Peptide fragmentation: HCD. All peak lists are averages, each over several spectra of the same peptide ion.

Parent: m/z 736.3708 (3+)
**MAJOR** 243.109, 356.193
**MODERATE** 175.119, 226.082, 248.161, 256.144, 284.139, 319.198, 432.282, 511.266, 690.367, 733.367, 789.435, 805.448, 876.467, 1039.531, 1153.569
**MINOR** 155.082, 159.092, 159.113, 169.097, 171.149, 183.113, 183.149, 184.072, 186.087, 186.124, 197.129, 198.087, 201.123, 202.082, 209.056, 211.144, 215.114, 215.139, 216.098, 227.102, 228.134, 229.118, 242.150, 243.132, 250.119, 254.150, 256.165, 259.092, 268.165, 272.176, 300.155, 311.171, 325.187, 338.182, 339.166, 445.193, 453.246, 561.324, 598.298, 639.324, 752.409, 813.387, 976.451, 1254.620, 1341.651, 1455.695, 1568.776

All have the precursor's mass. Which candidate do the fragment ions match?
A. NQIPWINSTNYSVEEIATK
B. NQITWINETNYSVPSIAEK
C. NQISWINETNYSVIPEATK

Option: A; peptide: NQIPWINSTNYSVEEIATK.

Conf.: confident
Peak identities: imm(W) 159.092, int IP-CO 183.149, int NS-H2O 184.072, int TN-H2O 198.087, int VE-CO 201.123, int NS 202.082, int IP 211.144, a2 215.114, int EI-CO 215.139, int TN 216.098, b2-NH3 226.082, int IN 228.134, int VE 229.118, int QI 242.150, b2 243.109, int EI 243.132, y2 248.161, int PW-CO 256.144, int EE 259.092, int PW 284.139, y3 319.198, b3-H2O 338.182, b3-NH3 339.166, b3 356.193, y4 432.282, int SVEE 445.193, b4 453.246, y9-H2O^2 511.266, y5 561.324, int PWINS 598.298, b5 639.324, y6 690.367, b6 752.409, y7 789.435, y8 876.467, y9 1039.531, y10 1153.569, y11 1254.620, y12 1341.651, y13 1455.695, y14 1568.776